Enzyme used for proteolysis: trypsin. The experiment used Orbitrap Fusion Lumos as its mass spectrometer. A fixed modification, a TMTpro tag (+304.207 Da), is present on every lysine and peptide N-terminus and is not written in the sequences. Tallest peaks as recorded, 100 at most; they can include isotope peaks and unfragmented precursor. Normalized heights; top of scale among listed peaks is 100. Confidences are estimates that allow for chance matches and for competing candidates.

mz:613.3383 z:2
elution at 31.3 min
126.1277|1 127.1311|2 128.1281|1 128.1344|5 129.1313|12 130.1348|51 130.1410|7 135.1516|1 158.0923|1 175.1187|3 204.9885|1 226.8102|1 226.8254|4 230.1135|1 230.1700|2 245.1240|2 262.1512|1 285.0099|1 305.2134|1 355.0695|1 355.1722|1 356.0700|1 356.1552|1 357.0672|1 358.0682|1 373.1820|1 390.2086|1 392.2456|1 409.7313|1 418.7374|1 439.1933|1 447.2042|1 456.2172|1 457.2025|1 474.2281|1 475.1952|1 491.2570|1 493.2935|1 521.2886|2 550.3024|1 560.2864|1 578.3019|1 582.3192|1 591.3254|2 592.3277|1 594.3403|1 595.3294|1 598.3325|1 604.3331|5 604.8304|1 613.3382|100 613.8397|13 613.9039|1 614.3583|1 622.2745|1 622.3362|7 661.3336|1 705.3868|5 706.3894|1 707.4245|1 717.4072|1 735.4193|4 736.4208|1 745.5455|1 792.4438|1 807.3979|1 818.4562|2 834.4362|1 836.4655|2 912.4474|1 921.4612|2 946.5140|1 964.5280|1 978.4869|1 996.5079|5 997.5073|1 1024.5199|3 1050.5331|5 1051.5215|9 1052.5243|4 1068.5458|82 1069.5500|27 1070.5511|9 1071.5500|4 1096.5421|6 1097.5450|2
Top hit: SQ[Deamidated]TITQSR
ID confidence: firm, 99%
Mods: deamidation on Q2
Formula: C44[13C]7H89N13[15N]2O19
Calculated mass: 1224.6635 Da
Intensity explained: 55%
Backbone bonds with an ion: 7 of 7
Measured neutral mass: 1224.662 Da
Peaks accounted for: 175.1187: y1, 262.1512: y2, 390.2086: y3, 491.2570: y4, 705.3868: y6, 834.4362: y7, 392.2456: b1, 521.2886: b2, 622.3362: b3, 735.4193: b4, 836.4655: b5, 964.5280: b6, 158.0923: y1-17, 245.1240: y2-17, 373.1820: y3-17, 474.2281: y4-17, 717.4072: b4-18, 818.4562: b5-18, 946.5140: b6-18, 493.2935: a2, 594.3403: a3, 707.4245: a4, 613.3382: p^2, 305.2134: tag ion, 126.1277: tag reporter, 127.1311: tag reporter, 128.1281: tag reporter, 128.1344: tag reporter, 129.1313: tag reporter, 130.1348: tag reporter, 130.1410: tag reporter, 135.1516: tag reporter, 613.8397: p^2 13C, 706.3894: y6 13C, 736.4208: b4 13C